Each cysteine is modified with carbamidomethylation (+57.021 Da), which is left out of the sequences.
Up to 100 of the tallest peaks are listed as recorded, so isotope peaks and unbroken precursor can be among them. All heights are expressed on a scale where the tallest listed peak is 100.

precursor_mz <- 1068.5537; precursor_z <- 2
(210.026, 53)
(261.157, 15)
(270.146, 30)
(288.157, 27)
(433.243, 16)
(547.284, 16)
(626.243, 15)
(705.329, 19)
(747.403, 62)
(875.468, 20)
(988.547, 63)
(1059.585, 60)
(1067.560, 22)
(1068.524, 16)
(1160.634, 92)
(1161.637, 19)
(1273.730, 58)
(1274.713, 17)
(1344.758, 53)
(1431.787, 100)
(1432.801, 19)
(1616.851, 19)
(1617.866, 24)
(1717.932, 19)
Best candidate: SSIMTNASALTALQSLNATNK
Estimated confidence: secure
Elemental formula: C88H154N26O33S
Calculated mass: 2135.0892 Da
Mass error: +1.7 ppm
Intensity explained: 74%
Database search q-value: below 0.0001
Measured neutral mass: 2135.093 Da
Matched peaks: 261.157 -> y2, 433.243 -> y4, 547.284 -> y5, 747.403 -> y7, 875.468 -> y8, 988.547 -> y9, 1059.585 -> y10, 1160.634 -> y11, 1344.758 -> y13, 1431.787 -> y14, 1717.932 -> y17, 288.157 -> b3, 705.329 -> b7, 270.146 -> b3-H2O, 1161.637 -> y11 13C, 1432.801 -> y14 13C

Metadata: Cleaved with trypsin. MS instrument: Q Exactive.